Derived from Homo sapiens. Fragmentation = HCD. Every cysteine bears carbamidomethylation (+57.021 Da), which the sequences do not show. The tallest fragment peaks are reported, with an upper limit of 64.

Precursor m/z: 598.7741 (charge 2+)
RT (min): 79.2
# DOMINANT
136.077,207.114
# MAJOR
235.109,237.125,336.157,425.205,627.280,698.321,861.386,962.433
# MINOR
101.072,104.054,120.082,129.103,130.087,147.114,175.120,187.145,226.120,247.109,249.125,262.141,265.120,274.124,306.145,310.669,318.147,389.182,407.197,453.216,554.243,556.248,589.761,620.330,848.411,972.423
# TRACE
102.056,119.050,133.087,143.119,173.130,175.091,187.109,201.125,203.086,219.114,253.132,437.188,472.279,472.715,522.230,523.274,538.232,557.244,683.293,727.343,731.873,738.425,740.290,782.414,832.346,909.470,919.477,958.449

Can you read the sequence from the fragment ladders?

Neutral precursor mass: 1195.534 Da, from m/z 598.7741 at charge 2+.

y ions: C-terminus first, starting mass water plus a proton (19.018):
y1 147.114: +128.096 = K
y2 262.141: +115.027 = D
y3 425.205: +163.064 = Y
y4 556.248: +131.043 = M
y5 627.280: +71.032 = A
y6 698.321: +71.041 = A
y7 861.386: +163.065 = Y
y8 962.433: +101.047 = T
Remaining mass between the last y ion and MH+: 234.11 = a mass that would fit A + Y, or F + S, or H + P

Take a proton (1.007) as the start and read the b series from the N-terminus:
b2 235.109: +234.102 = a mass that would fit A + Y, or F + S, or H + P
b3 336.157: +101.048 = T

From these steps alone: {234.102}TYAAMYDK.

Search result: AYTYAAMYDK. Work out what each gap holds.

The gap of 234.102 is AY, calculated 234.100.
Total: 1195.522 Da calculated, 1195.534 Da from the precursor.

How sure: 99%
Fragment ions: imm(M) 104.054, y1-H2O 129.103, y1-NH3 130.087, imm(Y) 136.077, y1 147.114, int AM-CO 175.091, int AM 203.086, a2 207.114, b2 235.109, int YT-CO 237.125, int YT-H2O 247.109, y2 262.141, int YT 265.120, int AAM 274.124, int YAA 306.145, b3-H2O 318.147, b3 336.157, y3-H2O 407.197, y3 425.205, int YAAM 437.188, y8-H2O^2 472.715, y4-H2O 538.232, y9-H2O^2 554.243, y4 556.248, precursor-H2O^2 589.761, y5 627.280, y6 698.321, y7 861.386, y8 962.433